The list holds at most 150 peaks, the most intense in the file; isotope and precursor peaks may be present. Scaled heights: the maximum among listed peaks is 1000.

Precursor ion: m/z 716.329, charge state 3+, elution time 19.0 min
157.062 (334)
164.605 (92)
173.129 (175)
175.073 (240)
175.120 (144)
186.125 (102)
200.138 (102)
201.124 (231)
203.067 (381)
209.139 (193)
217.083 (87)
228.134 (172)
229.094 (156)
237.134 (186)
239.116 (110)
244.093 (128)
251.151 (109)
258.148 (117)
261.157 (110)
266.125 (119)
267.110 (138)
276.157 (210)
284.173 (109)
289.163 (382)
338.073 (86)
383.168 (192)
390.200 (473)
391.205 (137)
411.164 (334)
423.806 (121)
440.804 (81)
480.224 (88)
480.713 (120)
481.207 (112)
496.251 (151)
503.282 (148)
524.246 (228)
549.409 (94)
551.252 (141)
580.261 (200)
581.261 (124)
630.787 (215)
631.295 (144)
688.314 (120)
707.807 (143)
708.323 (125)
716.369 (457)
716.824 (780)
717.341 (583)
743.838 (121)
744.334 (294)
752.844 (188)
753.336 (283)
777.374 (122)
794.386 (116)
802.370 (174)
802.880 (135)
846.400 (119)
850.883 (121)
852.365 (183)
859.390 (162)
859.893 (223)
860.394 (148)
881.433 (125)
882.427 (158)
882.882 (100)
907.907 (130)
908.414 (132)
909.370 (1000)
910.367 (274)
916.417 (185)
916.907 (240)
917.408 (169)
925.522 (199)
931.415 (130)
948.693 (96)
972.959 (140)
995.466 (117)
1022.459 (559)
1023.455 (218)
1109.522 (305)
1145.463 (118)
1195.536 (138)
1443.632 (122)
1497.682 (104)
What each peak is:
175.073,a2
203.067,b2
258.148,y2-H2O
276.157,y2
390.200,y3
391.205,y3 13C
503.282,y4
688.314,y11++
743.838,y12-H2O++
744.334,y12-NH3++
752.844,y12++
777.374,y6-NH3
802.370,y13++
850.883,y14-NH3++
859.390,y14++
859.893,y14++ 13C
860.394,y14++ 13C2
881.433,y7
907.907,y15-NH3++
908.414,y15-NH3++ 13C
916.417,y15++
972.959,y16++
995.466,y8
1109.522,y9
Putative IDs:
- SDLNNVEEHNNSQYINEK, probability 99%
Mods: none | Chemical formula: C88H135N27O36 | Theoretical neutral mass: 2145.9563 Da | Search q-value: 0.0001 | Residues whose order the peaks leave open: S1-D2, E8-H9, S12-Y14, E17-K18

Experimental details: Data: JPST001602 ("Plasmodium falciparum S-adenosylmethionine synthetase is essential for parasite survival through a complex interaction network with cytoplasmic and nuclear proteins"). Conditions of this sample: organism: Plasmodium falciparum; strain: NF54; extract: streptavidin pull-down of biotinylated proteins; method: nanoLC-MS/MS Orbitrap Exploris 480 DDA positive mode. The enzyme used for digestion was trypsin. Fragmentation technique: HCD.